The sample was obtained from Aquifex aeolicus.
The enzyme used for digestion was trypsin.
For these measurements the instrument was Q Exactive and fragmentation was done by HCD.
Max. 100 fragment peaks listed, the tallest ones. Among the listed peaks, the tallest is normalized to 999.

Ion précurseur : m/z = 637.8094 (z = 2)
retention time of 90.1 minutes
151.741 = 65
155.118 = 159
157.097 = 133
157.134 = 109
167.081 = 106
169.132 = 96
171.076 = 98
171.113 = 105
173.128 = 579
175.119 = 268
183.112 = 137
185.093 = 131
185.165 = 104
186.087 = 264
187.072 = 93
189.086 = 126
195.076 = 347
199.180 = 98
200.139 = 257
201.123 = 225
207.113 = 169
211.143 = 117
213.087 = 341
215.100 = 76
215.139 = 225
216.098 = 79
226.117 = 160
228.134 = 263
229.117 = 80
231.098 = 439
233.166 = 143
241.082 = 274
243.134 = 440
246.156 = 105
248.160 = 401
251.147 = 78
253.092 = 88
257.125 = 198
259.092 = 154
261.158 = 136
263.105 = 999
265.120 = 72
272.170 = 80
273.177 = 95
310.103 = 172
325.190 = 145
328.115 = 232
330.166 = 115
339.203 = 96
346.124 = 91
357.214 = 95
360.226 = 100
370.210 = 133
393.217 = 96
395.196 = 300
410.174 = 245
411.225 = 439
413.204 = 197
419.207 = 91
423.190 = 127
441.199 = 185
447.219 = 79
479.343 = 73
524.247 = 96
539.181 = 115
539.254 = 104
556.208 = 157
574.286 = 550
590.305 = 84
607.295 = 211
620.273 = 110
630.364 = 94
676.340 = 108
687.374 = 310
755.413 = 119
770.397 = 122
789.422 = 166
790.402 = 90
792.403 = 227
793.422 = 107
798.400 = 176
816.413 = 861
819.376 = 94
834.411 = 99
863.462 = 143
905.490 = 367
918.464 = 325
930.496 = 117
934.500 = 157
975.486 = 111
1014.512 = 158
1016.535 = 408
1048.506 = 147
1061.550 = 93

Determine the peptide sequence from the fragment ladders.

The precursor at m/z 637.8094, charge 2+, has a neutral mass of 1273.604 Da.

y ladder, starting at 19.018 for water plus a proton, read from the C-terminus:
y2 248.160: +229.142 = a gap that fits K + T (order open)
y3 411.225: +163.065 = Y
y4 574.286: +163.061 = Y
y5 687.374: +113.088 = L/I
y6 816.413: +129.039 = E
y8 1016.535: +200.122 = a gap that fits L/I + S, or T + V (order open)
Step from the last y ion to MH+: 258.08 = possibly E + E

b ladder, read from the N-terminal end, beginning with a proton (1.007):
b2 259.092: +258.085 = possibly E + E
b3 346.124: +87.032 = S

From b 346.124, y 816.413 and the neutral mass: 113.08 = L/I

What the steps support is [258.085]SLELYY[229.142]; they leave the rest open. Any L could be I.

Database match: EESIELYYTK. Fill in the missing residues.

EE weighs 258.085, for the gap of 258.085.
TK weighs 229.143, for the gap of 229.142.
The peptide's calculated mass is 1273.608 Da.

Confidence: very strong, 99%
Interpreted peaks:
- a2+, 231.10
- b2-H2O+, 241.08
- y2+, 248.16
- b2+, 259.09
- b3-H2O+, 328.12
- ESI internal, 330.17
- b3+, 346.12
- y3-H2O+, 393.22
- y3+, 411.23
- b4-H2O+, 441.20
- y4+, 574.29
- y5+, 687.37
- y6-H2O+, 798.40
- y6+, 816.41
- y8+, 1016.54